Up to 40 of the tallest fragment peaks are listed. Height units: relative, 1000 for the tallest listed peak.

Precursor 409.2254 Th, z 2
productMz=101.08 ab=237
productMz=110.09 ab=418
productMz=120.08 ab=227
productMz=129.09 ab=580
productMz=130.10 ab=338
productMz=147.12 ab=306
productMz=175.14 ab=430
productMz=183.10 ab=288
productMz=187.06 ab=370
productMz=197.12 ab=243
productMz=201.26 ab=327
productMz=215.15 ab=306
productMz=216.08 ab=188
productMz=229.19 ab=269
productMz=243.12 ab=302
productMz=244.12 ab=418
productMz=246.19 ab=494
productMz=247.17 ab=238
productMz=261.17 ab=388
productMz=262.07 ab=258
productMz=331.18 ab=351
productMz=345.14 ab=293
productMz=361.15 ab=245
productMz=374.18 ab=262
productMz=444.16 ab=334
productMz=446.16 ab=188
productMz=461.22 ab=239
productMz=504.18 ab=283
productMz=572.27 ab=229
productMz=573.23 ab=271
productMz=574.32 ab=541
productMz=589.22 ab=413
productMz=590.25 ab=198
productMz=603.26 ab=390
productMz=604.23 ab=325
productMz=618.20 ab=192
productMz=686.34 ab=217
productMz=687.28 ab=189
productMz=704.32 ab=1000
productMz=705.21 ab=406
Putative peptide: EGGLNTVK
Assignment confidence: 60%
Other possibilities: ENISQVK 25%
Different peptides fit this precursor.
Peak annotations (best match): y1-H2O 129.09, y1 147.12, b2 187.06, y2-NH3 229.19, b3 244.12, y2 246.19, y4 461.22, b6 572.27, y5 574.32

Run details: The sample analysed here came from Homo sapiens. Experimental condition: material: post-mortem brain tissue. The protease here was trypsin. Fragment spectra were generated by HCD and measured on Orbitrap Fusion Lumos. The fragment scans are low resolution (about ±0.5 m/z).